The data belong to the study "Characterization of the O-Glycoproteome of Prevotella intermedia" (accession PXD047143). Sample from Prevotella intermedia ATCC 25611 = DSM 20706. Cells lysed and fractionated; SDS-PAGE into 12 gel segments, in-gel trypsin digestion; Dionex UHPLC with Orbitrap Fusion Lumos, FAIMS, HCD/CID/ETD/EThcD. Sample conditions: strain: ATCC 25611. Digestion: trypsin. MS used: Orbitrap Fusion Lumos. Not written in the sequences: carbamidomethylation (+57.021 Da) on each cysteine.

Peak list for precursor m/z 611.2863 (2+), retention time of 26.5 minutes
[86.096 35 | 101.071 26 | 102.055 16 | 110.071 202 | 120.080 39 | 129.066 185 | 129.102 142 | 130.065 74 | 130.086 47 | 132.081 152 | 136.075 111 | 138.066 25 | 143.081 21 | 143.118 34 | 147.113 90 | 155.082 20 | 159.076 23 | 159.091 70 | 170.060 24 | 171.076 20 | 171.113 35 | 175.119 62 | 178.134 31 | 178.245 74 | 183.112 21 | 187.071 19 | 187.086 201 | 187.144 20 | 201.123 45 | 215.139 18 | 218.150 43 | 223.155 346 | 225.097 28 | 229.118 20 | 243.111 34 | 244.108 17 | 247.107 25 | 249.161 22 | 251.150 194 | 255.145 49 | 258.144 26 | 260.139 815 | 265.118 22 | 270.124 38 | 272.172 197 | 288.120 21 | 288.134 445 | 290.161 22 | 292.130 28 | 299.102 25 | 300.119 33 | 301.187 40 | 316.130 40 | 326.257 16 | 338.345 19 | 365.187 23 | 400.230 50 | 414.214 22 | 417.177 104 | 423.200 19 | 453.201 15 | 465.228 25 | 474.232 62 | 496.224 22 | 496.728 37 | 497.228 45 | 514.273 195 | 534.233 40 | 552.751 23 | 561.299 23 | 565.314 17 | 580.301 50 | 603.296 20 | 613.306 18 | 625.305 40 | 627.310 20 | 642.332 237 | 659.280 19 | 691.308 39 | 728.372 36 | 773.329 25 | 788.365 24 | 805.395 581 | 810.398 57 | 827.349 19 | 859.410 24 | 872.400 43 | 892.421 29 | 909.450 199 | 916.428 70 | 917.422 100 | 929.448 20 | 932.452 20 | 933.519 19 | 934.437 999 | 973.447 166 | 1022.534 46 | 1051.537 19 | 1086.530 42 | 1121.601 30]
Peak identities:
y1 +R	175.12
y2 +P	272.17
y3 +Q	400.23
y4 +N	514.27
y5 +Q	642.33
y6 +Y	805.40
y7 +E	934.44
b2 +TW	288.13
b3 +E	417.18
y2-NH3	255.15
y5-NH3	625.31
y6-NH3	788.37
y7-H2O	916.43
b2-H2O	270.12
a2	260.14
QN internal	243.11
YQ internal	292.13
WE internal	316.13
YQNQ internal	534.23
imm Q	101.07
imm E	102.06
imm Y	136.08
imm W	159.09
Assignment: TWEYQNQPR
Match confidence: very strong
Lower-ranked matches: none close
Mods: none; Calculated monoisotopic mass: 1220.5574 Da; Error: +0.5 ppm; Explained intensity: 52%; Neutral mass: 1220.558 Da